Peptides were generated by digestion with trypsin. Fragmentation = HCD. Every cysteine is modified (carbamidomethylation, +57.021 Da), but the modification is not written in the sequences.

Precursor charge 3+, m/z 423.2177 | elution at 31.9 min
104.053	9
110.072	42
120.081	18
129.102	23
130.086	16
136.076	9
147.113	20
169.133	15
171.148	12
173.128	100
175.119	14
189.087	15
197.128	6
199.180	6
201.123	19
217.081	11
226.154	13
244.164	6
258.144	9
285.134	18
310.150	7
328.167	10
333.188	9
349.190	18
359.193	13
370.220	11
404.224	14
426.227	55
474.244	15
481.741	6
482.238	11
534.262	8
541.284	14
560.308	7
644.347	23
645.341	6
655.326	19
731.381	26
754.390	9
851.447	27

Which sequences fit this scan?
SLSEPVNHASAR, 99%

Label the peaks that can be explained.
mz,ion
110.072,imm(H)
169.133,int. PV-CO
173.128,a2
175.119,y1
189.087,int. SE-CO
197.128,int. PV
201.123,b2
217.081,int. SE
328.167,y6^2
333.188,y3
404.224,y4
426.227,y8^2
481.741,y9-H2O^2
482.238,y9-NH3^2
534.262,y10^2
541.284,y5
655.326,y6
754.390,y7
851.447,y8

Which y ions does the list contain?
y1, y3, y4, y5, y6, y7, y8 and y10.

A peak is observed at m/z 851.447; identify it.
m/z 851.447 represents y8, namely the last 8 residues (PVNHASAR), charge 1+.

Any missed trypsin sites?
None were missed.